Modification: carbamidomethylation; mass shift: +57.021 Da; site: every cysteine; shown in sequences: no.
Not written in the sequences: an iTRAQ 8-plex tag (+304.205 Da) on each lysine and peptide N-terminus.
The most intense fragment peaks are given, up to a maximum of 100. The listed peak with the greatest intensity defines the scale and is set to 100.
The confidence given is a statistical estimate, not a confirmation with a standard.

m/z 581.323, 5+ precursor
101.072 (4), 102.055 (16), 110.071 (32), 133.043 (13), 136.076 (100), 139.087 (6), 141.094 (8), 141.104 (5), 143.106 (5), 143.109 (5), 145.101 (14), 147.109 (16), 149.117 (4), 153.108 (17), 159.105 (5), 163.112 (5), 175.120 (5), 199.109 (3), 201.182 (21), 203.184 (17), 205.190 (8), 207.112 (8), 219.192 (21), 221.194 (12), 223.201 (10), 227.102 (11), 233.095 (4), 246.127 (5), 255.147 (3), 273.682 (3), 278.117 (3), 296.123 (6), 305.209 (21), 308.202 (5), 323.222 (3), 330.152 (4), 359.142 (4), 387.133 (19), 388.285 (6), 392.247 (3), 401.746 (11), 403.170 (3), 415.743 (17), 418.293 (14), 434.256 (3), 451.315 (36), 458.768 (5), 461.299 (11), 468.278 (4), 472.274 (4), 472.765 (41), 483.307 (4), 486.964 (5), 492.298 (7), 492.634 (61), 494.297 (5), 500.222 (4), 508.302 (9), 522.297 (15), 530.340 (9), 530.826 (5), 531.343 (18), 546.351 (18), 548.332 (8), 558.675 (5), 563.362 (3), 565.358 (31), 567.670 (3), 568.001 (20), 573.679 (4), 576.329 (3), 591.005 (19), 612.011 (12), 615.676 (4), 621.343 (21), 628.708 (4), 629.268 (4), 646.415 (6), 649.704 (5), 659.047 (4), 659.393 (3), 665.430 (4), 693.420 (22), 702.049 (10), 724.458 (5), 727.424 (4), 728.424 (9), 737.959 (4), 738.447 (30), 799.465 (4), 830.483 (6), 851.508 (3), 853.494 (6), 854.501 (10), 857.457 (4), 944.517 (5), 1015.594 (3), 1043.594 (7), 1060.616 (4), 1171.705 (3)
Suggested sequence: LQFHNVKPECLEAYNK [99%]
Molecular formula: C110[13C]21H208N33[15N]3O35S | Share of listed intensity explained: 57% | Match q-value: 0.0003 | Precursor neutral mass: 2901.579 Da
Peak identities: 101.072 (immonium Q), 102.055 (immonium E), 110.071 (immonium H), 133.043 (immonium C(cam)), 136.076 (immonium Y), 227.102 (int. PE), 305.209 (cleaved tag), 387.133 (int. PEC), 415.743 (b4(2+)), 418.293 (b1), 451.315 (y1), 472.765 (b5(2+)), 492.634 (b7(3+)), 522.297 (b6(2+)), 546.351 (b2), 548.332 (y2-17), 565.358 (y2), 568.001 (b9(3+)), 621.343 (b10(3+)), 646.415 (int. NVK), 659.047 (b11(3+)), 665.430 (a3), 693.420 (b3), 702.049 (b12(3+)), 728.424 (y3), 738.447 (b7(2+)), 799.465 (y4), 830.483 (b4), 851.508 (b9(2+)), 944.517 (b5), 1015.594 (a6), 1043.594 (b6)

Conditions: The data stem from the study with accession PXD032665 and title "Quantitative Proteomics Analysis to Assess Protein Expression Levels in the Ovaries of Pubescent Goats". The sample under study is from Capra hircus. Sample details: strain: Anhui white goat; material: ovary; itraq mix: prepubertal and pubertal ovaries. Digested with trypsin. Mass spectrometer: Q Exactive HF.